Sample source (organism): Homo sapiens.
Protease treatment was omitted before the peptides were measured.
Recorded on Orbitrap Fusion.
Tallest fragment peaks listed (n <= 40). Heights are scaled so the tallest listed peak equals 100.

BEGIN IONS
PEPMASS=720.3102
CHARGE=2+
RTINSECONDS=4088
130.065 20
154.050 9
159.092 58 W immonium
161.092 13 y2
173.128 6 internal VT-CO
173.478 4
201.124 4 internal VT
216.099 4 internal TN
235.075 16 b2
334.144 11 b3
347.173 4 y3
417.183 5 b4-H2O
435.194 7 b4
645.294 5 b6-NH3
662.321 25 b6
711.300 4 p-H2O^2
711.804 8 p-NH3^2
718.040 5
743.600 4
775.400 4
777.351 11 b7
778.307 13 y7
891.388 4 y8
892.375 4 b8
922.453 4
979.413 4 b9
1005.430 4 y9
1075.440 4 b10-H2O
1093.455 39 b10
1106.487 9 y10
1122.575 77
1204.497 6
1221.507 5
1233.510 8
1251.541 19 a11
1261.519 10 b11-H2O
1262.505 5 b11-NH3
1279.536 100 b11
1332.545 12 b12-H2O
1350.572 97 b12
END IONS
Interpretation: SM[Oxidation]VTNLDDSNWAA
P(correct): 99%
Competing matches: none
Modifications: oxidation on M2
Molecular formula: C59H90N16O24S
Theoretical neutral mass: 1438.6035 Da
Error: +1.7 ppm
Intensity explained: 78%
Cleavages seen: 11 of 12
Protein: Nuclear pore complex protein Nup107 (NUP107, P57740)
Neutral mass: 1438.606 Da
Stretches of unproven order: S1-M2